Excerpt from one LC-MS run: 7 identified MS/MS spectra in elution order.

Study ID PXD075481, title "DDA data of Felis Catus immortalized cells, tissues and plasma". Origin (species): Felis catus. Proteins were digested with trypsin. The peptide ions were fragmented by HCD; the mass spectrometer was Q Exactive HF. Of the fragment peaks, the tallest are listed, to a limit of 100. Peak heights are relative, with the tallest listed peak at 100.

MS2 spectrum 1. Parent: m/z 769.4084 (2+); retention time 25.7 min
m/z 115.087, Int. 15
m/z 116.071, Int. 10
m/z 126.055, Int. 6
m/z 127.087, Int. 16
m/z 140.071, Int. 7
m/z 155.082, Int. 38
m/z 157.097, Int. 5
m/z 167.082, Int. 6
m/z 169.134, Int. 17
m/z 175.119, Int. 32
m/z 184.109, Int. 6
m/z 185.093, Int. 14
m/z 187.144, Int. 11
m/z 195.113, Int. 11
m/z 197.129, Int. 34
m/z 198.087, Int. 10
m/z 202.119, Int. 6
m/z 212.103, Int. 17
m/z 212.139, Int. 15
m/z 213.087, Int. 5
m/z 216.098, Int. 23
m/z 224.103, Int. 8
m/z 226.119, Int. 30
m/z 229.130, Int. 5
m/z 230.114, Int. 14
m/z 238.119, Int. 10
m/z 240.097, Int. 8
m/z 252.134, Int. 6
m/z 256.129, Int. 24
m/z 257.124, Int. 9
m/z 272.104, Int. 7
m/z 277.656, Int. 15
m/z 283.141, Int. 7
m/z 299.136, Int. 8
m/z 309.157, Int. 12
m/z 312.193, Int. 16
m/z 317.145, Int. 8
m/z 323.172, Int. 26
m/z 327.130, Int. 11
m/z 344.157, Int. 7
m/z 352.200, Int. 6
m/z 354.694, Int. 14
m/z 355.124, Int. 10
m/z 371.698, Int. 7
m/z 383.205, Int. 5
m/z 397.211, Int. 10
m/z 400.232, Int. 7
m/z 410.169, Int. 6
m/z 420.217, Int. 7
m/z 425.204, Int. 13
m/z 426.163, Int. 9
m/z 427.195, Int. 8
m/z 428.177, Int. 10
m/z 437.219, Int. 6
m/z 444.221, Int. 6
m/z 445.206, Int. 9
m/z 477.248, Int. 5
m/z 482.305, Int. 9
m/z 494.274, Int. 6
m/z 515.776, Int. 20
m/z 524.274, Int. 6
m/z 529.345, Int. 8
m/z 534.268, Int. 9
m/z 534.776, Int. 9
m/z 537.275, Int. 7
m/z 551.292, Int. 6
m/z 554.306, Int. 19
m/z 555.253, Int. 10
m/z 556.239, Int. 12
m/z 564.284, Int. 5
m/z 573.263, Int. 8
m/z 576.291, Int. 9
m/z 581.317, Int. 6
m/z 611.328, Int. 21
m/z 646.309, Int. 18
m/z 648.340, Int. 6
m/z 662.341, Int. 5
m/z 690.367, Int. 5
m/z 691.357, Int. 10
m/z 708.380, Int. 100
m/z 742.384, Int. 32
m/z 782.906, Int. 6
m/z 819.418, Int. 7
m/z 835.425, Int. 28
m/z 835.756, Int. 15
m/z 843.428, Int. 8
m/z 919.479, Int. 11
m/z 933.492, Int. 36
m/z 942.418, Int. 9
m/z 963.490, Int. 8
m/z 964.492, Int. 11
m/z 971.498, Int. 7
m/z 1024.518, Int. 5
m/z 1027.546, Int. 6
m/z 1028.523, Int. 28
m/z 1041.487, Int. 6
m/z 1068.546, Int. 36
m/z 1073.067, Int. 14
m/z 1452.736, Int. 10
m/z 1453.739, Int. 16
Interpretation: TLPGTPGATPPAAGSSR
ID confidence: 99%
Modified residues: none
Elemental formula: C65H108N20O23
Monoisotopic mass: 1536.7896 Da
Intensity explained: 16%
Protein's organism: Felis catus
Residues the ladder does not order: T1-L2, G4-T5, G7-A8, P10-A12, A13-S16
Peak annotations:
y1: 175.119
a2: 187.144
b2-H2O: 197.129
b3: 312.193
y8++: 371.698
y5: 477.248
y12++: 534.776
y13-H2O++: 576.291
y15++: 662.341
y8: 742.384
y9: 843.428
y11: 971.498
y12: 1068.546

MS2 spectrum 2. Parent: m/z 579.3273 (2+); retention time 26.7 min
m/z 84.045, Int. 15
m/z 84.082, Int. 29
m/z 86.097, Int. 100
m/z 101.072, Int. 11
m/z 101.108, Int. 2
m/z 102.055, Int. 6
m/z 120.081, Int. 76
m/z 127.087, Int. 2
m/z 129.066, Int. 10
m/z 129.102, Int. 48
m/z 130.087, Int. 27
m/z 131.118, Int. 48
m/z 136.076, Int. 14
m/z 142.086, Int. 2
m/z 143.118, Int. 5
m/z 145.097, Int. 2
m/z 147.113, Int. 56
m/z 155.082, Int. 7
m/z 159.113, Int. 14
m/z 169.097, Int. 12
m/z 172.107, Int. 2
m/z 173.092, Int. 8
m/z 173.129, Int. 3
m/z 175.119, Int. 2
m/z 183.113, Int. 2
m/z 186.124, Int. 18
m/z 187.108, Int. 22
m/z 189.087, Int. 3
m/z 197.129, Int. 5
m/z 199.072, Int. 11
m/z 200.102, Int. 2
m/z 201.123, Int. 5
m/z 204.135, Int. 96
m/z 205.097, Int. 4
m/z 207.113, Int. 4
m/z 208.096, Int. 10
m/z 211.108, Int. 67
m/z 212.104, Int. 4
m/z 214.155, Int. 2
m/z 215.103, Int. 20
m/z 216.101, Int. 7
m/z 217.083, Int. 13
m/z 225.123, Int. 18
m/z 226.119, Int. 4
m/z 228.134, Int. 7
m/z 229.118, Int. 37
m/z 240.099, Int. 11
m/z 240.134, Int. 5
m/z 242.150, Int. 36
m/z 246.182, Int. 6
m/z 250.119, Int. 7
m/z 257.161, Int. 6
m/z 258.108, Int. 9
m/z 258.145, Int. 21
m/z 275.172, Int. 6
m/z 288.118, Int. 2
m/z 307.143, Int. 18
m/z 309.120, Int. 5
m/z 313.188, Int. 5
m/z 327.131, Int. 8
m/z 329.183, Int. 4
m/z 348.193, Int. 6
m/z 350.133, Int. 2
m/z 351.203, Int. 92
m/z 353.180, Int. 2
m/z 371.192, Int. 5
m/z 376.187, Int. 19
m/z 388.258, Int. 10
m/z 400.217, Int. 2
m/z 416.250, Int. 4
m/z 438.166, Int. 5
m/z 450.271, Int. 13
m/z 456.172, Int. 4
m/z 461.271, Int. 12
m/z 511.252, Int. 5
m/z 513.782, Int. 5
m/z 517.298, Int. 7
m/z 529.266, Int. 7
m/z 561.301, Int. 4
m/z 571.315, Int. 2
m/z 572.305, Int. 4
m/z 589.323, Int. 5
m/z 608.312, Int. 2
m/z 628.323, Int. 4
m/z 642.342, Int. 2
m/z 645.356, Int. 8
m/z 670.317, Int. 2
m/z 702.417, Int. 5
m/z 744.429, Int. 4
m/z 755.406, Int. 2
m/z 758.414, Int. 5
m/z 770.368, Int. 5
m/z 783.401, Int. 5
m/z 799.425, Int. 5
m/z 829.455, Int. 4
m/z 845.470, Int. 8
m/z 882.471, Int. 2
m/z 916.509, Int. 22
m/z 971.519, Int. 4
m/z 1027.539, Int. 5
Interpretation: LQATVQELQK
ID confidence: 90%
Modified residues: none
Elemental formula: C50H88N14O17
Monoisotopic mass: 1156.6452 Da
Intensity explained: 35%
Residues the ladder does not order: L1-Q2
Peak annotations:
Imm-E-H2O: 84.045
Imm-K-NH3: 84.082
Imm-L/I: 86.097
Imm-Q: 101.072
Imm-K: 101.108
Imm-E: 102.055
y1-H2O: 129.102
y1-NH3: 130.087
y1: 147.113
a2: 214.155
b2-NH3: 225.123
b2: 242.150
y2-H2O: 257.161
y2-NH3: 258.145
y2: 275.172
b3: 313.188
int. QEL-H2O: 353.180
int. QEL: 371.192
y3: 388.258
y9-H2O++: 513.782
y4: 517.298
y5: 645.356
y6: 744.429
y7: 845.470
y8: 916.509
y9-NH3: 1027.539
Probable co-eluting peptide: SVAAATASLGGPR, 2+, precursor 579.32. Ions: y1 175.119, b2 187.108, b4 329.183, b5 400.217, b7 572.305, y8 758.414, y9 829.455

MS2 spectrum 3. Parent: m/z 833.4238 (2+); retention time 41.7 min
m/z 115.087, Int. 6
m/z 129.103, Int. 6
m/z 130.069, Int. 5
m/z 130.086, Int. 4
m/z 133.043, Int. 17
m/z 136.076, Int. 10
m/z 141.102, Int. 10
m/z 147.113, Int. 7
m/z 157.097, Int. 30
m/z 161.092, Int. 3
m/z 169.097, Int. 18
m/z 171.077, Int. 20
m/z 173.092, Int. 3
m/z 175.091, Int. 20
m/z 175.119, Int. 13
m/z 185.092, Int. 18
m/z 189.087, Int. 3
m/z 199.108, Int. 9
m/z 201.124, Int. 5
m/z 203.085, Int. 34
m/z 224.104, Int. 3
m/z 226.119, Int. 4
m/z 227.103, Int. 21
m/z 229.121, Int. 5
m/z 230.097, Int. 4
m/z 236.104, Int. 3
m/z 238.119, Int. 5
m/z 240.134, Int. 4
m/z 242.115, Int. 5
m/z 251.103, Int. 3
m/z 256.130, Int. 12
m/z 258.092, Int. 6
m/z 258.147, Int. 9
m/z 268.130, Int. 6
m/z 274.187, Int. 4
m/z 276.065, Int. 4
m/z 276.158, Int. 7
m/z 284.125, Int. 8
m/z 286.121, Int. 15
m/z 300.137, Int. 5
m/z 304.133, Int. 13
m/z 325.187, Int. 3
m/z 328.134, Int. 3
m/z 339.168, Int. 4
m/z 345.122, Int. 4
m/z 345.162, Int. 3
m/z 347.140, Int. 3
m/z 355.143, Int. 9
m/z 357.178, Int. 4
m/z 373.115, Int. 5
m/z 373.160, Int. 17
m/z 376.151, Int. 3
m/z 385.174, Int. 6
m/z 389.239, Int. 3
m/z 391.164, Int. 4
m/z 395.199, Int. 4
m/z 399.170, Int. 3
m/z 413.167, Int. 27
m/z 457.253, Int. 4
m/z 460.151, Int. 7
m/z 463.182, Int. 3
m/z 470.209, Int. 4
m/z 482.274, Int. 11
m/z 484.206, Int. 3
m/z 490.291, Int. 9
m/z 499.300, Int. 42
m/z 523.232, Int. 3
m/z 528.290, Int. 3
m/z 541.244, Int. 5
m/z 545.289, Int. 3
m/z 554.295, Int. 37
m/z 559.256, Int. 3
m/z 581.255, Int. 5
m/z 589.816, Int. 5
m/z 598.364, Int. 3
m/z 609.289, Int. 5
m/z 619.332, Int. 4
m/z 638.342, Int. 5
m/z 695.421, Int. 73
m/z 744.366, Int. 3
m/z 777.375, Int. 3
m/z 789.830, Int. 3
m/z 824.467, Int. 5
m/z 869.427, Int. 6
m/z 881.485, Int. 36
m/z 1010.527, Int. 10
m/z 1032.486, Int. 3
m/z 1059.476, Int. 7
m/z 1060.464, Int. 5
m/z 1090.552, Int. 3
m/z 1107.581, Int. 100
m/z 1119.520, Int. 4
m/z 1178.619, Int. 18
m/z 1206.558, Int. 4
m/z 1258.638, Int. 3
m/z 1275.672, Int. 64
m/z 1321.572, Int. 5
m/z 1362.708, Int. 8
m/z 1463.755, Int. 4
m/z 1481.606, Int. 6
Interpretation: MATSPAPEGEPVPQVR
ID confidence: 99%
Modified residues: none
Elemental formula: C71H116N20O24S
Monoisotopic mass: 1664.8192 Da
Intensity explained: 68%
Residues the ladder does not order: M1-A2, P13-Q14
Peak annotations:
int. PA-CO: 141.102
int. TS-CO: 161.092
int. PA: 169.097
int. TS-H2O: 171.077
int. AT: 173.092
a2: 175.091
y1: 175.119
int. TS: 189.087
int. PE-CO: 199.108
b2: 203.085
int. PQ: 226.119
int. PE: 227.103
int. SPA-H2O: 238.119
int. SPA: 256.130
y2: 274.187
int. PEG: 284.125
b3-H2O: 286.121
b3: 304.133
int. VPQ: 325.187
int. ATSP: 357.178
b4: 391.164
int. PEGE: 413.167
b5-H2O: 470.209
y4-NH3: 482.274
y4: 499.300
b6-H2O: 541.244
y10-H2O++: 545.289
y10++: 554.295
b6: 559.256
int. PAPEGE: 581.255
y11++: 589.816
y5: 598.364
int. PEGEPV: 609.289
y12++: 638.342
y6: 695.421
y7: 824.467
y8: 881.485
y9: 1010.527
y10-NH3: 1090.552
y10: 1107.581
y11: 1178.619
y12-NH3: 1258.638
y12: 1275.672
y13: 1362.708
y14: 1463.755
Probable co-eluting peptide: SPC[Carbamidomethyl]DSSYSYETIEK, 2+, precursor 833.34. Ions: y1 147.113, b2 185.092, y2 276.158, b3 345.122, y3 389.239, b4 460.151, y4 490.291, y5 619.332, y7 869.427, y8 1032.486, y9 1119.520, y10 1206.558, y12 1481.606

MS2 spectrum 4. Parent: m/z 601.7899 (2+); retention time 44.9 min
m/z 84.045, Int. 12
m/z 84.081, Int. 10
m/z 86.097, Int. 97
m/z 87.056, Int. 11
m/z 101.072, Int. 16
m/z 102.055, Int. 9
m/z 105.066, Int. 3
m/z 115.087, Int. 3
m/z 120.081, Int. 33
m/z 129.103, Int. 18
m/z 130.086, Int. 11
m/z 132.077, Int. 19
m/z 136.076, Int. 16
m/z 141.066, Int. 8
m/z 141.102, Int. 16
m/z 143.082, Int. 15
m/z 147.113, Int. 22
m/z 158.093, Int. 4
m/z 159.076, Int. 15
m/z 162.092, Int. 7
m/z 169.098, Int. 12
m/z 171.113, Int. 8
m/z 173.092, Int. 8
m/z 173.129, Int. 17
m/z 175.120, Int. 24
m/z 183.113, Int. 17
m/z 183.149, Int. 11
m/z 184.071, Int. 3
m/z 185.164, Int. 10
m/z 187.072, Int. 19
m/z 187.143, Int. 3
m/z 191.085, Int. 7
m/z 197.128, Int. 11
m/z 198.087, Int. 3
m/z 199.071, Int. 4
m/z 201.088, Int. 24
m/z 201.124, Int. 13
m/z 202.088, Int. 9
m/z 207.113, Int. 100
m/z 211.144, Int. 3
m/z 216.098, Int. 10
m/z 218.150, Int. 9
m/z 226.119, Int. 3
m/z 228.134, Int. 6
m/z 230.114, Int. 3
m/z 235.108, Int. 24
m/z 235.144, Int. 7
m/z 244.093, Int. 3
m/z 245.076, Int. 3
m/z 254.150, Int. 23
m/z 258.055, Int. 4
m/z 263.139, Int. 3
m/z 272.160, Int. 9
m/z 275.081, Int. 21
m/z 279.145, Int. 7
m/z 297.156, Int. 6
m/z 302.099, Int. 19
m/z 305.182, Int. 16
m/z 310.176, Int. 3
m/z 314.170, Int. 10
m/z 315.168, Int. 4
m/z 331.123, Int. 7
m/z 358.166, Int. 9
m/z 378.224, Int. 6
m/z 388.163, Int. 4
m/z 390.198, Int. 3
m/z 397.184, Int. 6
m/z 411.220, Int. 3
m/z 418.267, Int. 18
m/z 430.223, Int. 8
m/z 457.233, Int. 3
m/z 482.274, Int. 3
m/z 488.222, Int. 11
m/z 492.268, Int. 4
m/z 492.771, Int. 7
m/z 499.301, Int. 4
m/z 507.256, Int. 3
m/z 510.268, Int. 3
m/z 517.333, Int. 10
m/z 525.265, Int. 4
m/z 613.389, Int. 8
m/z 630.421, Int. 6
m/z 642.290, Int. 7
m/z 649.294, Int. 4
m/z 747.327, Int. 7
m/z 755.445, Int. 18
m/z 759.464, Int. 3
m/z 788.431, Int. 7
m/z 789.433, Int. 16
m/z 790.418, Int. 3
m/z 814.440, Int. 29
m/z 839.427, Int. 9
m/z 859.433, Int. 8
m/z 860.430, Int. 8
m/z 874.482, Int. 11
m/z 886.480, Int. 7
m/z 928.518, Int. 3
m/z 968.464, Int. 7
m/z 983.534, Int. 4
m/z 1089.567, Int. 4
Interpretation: SFESNLNTYK
ID confidence: 99%
Modified residues: none
Elemental formula: C53H79N13O19
Monoisotopic mass: 1201.5615 Da
Intensity explained: 36%
Protein's organism: Felis catus
Residues the ladder does not order: S1-F2, S4-L6
Peak annotations:
Imm-E-H2O: 84.045
Imm-K-NH3: 84.081
Imm-L/I: 86.097
Imm-N: 87.056
Imm-E: 102.055
Imm-F: 120.081
y1-H2O: 129.103
y1-NH3: 130.086
Imm-Y: 136.076
y1: 147.113
a2: 207.113
b2: 235.108
int. SNL-H2O: 297.156
y2: 310.176
int. SNL: 315.168
int. ESN: 331.123
y3: 411.220
y4-H2O: 507.256
y4: 525.265
y7: 839.427
y8: 968.464

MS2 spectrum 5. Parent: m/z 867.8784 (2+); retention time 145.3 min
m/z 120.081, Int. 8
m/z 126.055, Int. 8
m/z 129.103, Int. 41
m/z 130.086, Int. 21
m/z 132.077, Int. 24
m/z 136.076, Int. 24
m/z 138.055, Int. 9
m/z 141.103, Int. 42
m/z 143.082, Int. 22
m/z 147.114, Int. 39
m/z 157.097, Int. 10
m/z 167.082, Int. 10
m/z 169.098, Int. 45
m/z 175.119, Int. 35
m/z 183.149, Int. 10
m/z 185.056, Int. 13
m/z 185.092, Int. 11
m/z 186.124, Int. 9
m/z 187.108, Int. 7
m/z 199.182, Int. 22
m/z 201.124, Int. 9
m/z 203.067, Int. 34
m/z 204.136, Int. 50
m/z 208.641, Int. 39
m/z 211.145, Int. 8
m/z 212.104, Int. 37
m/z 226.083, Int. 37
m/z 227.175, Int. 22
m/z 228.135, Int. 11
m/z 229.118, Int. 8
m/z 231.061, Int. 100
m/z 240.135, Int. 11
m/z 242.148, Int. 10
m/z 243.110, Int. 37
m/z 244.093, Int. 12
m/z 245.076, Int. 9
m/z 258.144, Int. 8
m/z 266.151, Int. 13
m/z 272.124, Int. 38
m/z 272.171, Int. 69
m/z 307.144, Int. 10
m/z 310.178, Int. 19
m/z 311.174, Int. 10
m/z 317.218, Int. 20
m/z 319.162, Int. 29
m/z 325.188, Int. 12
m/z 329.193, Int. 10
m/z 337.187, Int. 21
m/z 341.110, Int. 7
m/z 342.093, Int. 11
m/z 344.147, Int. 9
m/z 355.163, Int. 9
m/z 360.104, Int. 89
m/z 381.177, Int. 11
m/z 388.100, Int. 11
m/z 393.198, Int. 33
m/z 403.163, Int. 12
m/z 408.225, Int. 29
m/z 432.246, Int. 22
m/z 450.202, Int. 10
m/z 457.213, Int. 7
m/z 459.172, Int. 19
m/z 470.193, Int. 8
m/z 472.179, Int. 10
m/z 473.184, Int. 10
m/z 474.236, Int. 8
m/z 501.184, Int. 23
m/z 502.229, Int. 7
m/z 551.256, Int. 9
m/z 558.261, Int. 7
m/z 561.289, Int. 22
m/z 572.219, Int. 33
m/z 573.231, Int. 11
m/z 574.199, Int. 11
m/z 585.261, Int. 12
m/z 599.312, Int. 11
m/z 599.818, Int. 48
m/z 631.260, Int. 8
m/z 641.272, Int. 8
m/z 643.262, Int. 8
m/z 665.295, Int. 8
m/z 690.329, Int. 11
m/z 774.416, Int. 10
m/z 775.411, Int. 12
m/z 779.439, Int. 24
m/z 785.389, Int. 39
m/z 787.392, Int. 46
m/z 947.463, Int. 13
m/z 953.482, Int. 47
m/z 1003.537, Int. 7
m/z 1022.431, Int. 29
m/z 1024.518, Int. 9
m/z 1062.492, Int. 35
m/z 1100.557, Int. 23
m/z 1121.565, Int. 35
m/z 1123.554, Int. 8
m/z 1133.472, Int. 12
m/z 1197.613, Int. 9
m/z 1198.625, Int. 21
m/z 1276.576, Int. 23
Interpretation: NQDNLQGWNNTMDGK
ID confidence: 99%
Modified residues: none
Elemental formula: C70H107N23O27S
Monoisotopic mass: 1733.7427 Da
Intensity explained: 18%
Protein's organism: Felis catus
Residues the ladder does not order: N1-Q2, D3-N4, G7-N9
Peak annotations:
y1-H2O: 129.103
y1-NH3: 130.086
y1: 147.114
y2-H2O: 186.124
y2-NH3: 187.108
y2: 204.136
b2-NH3: 226.083
b2: 243.110
y3: 319.162
b3-NH3: 341.110
y4: 450.202
b4: 472.179
y5: 551.256
b5: 585.261
y6: 665.295
y9: 1022.431
y10-NH3: 1133.472

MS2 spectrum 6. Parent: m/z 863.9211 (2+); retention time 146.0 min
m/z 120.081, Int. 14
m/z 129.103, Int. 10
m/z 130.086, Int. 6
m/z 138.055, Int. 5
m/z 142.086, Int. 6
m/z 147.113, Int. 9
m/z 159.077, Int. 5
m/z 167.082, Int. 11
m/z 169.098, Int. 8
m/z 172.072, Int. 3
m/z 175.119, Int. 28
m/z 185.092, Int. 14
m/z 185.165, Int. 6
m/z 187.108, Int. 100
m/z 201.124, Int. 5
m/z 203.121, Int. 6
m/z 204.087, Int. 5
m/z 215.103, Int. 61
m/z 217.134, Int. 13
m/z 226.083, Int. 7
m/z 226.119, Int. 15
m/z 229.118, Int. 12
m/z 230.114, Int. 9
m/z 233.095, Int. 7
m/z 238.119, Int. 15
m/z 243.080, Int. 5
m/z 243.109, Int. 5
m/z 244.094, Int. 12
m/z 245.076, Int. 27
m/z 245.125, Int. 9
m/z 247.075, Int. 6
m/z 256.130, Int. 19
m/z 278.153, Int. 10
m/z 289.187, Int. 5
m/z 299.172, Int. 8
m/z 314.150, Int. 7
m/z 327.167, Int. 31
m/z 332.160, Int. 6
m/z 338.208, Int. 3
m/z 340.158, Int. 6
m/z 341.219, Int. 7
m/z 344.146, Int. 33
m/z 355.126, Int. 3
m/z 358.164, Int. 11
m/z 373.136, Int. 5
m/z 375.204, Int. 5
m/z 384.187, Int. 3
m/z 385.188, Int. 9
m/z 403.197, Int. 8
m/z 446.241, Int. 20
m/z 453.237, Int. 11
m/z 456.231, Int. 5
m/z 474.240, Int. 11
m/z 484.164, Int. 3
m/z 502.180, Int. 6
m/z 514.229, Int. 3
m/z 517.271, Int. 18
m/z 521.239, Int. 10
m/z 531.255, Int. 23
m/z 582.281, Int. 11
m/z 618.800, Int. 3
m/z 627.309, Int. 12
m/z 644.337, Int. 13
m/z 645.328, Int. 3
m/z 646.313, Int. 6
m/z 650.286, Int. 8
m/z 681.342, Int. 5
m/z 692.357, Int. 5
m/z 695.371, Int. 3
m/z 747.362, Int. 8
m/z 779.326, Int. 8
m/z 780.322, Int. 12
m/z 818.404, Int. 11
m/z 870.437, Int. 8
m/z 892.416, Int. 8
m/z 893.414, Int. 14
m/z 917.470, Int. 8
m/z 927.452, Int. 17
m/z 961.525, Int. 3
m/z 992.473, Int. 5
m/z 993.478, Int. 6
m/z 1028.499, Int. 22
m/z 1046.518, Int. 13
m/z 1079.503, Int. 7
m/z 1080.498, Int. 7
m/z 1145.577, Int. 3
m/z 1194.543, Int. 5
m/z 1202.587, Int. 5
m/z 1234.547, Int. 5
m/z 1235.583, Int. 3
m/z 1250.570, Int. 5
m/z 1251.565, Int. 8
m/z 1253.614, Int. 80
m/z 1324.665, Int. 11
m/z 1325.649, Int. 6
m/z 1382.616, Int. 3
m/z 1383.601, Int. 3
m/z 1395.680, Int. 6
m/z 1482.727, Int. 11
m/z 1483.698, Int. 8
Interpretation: [Gln->pyro-Glu]-QLLDEVEVATEPTGSR
ID confidence: 99%
Modified residues: cyclisation to pyroglutamate on the N-terminus
Elemental formula: C73H119N19O29
Monoisotopic mass: 1725.8421 Da
Intensity explained: 15%
Protein's organism: Felis catus
Residues the ladder does not order: Q1-L3, P12-S15
Peak annotations:
y1: 175.119
y2-NH3: 245.125
b3: 338.208
y4-NH3: 403.197
b4: 453.237
y5: 517.271
b5: 582.281
y6: 646.313
b6: 681.342
y7: 747.362
y8: 818.404
b8-NH3: 892.416
y9: 917.470
y10-H2O: 1028.499
y10: 1046.518
y11: 1145.577
Probable co-eluting peptide: DVEMGNSVIEENEMK, 2+, precursor 862.37. Ions: y1 147.113, b2 215.103, y2 278.153, b3 344.146, y4 521.239, y5 650.286, y6 779.326

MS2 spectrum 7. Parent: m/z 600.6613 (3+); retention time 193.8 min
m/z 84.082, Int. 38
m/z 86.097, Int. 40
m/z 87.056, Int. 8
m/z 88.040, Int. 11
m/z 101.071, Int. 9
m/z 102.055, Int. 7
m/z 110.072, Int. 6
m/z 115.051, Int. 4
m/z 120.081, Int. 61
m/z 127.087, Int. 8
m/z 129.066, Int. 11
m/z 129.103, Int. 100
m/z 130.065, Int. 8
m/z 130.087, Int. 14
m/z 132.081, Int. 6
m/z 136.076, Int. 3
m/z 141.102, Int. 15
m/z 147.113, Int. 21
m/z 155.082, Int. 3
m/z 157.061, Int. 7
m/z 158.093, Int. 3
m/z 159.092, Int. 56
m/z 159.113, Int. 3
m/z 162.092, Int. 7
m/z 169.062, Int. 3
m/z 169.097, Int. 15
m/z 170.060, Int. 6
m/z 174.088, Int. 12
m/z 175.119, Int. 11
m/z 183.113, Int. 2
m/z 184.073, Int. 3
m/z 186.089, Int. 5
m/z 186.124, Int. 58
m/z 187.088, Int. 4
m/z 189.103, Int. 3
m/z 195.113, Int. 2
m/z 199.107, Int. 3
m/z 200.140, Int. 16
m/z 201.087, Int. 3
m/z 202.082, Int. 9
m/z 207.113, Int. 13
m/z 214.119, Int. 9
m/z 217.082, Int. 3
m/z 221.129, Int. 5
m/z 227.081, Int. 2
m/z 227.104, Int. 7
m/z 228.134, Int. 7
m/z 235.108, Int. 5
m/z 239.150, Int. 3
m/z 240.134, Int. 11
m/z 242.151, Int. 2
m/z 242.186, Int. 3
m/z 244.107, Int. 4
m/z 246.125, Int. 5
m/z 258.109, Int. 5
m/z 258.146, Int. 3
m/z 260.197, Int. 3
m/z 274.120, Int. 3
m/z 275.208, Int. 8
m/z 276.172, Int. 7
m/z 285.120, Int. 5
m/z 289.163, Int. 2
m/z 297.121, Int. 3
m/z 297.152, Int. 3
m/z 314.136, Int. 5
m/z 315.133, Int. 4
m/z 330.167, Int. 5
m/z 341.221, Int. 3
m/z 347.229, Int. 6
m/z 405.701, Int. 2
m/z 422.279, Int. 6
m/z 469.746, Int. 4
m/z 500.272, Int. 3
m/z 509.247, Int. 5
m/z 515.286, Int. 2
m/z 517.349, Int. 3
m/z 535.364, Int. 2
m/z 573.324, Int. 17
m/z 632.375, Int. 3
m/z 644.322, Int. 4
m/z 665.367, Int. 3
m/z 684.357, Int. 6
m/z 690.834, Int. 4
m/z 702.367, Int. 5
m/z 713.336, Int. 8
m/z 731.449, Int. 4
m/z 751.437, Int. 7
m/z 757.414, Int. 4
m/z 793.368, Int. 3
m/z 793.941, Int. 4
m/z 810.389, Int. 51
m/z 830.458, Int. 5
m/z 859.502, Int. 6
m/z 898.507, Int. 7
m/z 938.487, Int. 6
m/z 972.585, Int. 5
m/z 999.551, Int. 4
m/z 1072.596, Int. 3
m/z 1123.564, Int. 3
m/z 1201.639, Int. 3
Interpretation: NVSGIKEEIKEPESIK
ID confidence: 99%
Modified residues: none
Elemental formula: C78H134N20O28
Monoisotopic mass: 1798.9676 Da
Intensity explained: 40%
Protein's organism: Felis catus
Residues the ladder does not order: N1-V2, S3-I5, E8-I9, P12-E13
Peak annotations:
Imm-K-NH3: 84.082
Imm-L/I: 86.097
a1: 87.056
Imm-E: 102.055
y1-H2O: 129.103
y1-NH3: 130.087
y1: 147.113
a2: 186.124
b2: 214.119
int. SGI-H2O: 240.134
y2-H2O: 242.186
int. SGI: 258.146
y2: 260.197
int. PES: 314.136
int. ESI: 330.167
y3: 347.229
int. IKEE: 500.272
y5: 573.324
y11++: 665.367
y6-H2O: 684.357
y6: 702.367
y14++: 793.941
y7: 830.458
y9: 1072.596
y10: 1201.639
Probable co-eluting peptide: NSTFSEIFKK, 2+, precursor 600.82. Ions: b2 202.082, y2 275.208, y3 422.279, y4 535.364, y6 751.437, y7 898.507, y8 999.551